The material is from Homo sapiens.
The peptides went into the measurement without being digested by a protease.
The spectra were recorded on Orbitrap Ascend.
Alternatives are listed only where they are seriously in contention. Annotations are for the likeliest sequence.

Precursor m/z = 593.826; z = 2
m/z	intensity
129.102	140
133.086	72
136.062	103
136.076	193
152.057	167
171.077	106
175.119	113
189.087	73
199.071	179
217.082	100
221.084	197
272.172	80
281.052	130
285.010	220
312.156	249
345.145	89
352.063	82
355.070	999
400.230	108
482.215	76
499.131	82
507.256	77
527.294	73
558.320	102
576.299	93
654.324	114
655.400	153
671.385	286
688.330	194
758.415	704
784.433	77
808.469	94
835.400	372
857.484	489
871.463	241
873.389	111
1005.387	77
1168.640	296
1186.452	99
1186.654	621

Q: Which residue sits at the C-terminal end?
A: R, arginine.

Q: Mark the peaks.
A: 175.119 (y1 +R) | 400.230 (y3 +PQ) | 671.385 (y6 +GTL) | 758.415 (y7 +S) | 857.484 (y8 +V) | 217.082 (b2 +DT) | 199.071 (b2-H2O) | 312.156 (b3-H2O) | 189.087 (a2)

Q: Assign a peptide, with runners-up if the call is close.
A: DTIVSGTLPQR
Est. probability: 99%

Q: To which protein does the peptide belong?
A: Fatty acid synthase (FASN, P49327), residues 2077 to 2087.